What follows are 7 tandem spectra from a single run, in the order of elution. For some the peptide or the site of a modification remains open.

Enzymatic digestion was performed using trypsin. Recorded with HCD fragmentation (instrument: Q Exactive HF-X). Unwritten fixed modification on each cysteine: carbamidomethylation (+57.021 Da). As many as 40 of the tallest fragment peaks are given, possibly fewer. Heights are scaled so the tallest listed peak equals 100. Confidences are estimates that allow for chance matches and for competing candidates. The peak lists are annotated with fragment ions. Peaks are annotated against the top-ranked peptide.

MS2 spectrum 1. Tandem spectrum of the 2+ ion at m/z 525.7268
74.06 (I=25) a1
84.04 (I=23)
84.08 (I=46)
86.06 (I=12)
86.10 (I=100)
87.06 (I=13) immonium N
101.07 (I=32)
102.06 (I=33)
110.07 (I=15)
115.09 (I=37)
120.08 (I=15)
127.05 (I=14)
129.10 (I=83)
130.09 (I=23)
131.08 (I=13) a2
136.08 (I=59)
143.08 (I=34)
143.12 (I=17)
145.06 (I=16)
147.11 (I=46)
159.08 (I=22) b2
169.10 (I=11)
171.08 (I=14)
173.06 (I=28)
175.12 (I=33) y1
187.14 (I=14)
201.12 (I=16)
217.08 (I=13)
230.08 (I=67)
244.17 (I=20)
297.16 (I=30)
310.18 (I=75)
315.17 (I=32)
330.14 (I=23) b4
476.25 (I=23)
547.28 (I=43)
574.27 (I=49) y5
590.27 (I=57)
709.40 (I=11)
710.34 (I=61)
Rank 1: TGGNM[Oxidation]PGMNR
Conf.: uncertain, 45%
Also possible: TGGNMPGM[Oxidation]NR (uncertain, 40%)
The fragments leave the site open.

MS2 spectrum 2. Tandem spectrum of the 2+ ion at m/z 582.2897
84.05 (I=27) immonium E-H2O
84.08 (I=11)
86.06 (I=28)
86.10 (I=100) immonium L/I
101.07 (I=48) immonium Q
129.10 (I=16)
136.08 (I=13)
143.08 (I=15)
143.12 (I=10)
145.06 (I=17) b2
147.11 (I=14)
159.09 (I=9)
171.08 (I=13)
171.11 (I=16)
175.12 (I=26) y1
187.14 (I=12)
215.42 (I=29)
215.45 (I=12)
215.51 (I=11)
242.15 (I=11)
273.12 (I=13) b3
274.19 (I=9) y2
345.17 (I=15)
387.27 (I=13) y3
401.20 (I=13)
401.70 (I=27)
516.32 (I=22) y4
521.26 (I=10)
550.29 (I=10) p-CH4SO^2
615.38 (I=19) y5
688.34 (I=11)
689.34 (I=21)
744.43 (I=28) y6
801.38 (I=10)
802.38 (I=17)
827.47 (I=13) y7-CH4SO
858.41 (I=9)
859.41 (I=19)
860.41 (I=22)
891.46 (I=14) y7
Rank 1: SGQM[Oxidation]EVELVR
Conf.: secure, 99%
Also possible: none

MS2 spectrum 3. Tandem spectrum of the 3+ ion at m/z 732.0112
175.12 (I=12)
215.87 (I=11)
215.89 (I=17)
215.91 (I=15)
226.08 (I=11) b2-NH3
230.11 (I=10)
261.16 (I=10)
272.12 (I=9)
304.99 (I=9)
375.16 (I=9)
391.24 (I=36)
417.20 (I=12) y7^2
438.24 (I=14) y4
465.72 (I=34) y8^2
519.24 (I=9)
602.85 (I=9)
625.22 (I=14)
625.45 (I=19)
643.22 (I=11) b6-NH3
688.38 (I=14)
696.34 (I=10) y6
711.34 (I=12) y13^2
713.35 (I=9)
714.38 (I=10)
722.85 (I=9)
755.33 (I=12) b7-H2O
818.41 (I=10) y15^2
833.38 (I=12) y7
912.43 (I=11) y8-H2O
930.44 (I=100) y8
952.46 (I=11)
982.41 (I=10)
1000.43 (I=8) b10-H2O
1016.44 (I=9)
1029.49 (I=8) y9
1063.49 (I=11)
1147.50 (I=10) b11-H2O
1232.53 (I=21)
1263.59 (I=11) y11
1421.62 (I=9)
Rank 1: QNSDNTLSASFVPHEEGPHK
Conf.: probable, 90%
Also possible: none

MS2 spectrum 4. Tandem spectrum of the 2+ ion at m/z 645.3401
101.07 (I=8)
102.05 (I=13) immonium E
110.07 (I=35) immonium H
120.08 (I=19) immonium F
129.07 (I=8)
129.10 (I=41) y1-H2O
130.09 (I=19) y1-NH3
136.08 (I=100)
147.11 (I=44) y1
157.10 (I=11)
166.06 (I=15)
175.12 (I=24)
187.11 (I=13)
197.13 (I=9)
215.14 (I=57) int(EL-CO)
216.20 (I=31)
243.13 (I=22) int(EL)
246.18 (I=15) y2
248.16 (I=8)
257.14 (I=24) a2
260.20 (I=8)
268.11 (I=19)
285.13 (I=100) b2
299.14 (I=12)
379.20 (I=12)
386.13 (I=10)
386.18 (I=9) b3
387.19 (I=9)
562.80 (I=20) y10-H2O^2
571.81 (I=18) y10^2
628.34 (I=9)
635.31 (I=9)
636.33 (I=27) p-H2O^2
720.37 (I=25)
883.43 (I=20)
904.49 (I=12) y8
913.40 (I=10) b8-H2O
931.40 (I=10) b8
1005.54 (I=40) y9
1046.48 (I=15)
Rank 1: FHTSSELEIVK
Conf.: secure, 99%
Also possible: none

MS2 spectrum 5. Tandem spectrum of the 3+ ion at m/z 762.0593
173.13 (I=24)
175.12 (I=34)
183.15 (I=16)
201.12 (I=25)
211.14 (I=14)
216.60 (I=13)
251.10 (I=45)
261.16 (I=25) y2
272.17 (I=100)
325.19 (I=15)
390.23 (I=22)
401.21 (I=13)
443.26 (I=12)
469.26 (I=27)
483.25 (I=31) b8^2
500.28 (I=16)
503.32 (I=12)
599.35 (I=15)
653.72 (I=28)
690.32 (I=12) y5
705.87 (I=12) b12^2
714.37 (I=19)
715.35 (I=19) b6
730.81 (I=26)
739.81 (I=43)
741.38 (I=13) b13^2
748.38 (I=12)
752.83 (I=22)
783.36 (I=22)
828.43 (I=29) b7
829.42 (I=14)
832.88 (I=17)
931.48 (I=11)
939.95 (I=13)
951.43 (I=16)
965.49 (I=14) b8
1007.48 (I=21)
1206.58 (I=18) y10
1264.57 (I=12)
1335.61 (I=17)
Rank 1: FDRPAQLHLGFQALHEYNK
Conf.: probable, 90%
Also possible: none

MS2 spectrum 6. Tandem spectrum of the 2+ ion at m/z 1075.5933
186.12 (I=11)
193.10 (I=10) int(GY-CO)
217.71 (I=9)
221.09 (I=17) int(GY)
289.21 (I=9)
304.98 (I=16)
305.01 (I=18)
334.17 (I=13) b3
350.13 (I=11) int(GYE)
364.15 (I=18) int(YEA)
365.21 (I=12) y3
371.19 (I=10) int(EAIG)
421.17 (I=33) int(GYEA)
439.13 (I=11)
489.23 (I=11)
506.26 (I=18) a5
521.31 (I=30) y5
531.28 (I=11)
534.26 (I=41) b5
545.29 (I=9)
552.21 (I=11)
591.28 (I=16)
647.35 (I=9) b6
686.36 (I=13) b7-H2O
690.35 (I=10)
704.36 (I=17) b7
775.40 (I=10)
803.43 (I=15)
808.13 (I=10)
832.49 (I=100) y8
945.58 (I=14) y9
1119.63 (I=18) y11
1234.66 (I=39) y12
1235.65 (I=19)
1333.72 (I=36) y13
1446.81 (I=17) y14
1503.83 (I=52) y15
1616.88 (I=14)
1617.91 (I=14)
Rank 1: IGYEAIGLVDSSLPTIGVFAK
Conf.: secure, 99%
Also possible: none

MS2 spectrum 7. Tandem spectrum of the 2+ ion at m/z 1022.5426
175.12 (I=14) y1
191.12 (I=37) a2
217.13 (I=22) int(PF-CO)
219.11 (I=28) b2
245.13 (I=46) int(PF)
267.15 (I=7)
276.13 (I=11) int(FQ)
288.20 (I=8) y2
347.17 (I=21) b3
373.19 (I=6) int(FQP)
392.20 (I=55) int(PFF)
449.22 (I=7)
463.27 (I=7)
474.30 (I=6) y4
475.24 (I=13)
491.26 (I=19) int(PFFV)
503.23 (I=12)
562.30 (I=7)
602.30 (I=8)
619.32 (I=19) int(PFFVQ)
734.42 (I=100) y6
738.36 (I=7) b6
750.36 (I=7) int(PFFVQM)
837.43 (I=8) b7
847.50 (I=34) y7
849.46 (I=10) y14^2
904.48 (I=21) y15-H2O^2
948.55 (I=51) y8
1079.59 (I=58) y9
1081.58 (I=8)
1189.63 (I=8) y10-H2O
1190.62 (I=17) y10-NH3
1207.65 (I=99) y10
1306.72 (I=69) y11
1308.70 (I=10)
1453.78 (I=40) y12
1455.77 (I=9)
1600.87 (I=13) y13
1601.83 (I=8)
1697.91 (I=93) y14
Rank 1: AFQPFFVQMTLPYSVIR
Conf.: secure, 99%
Also possible: none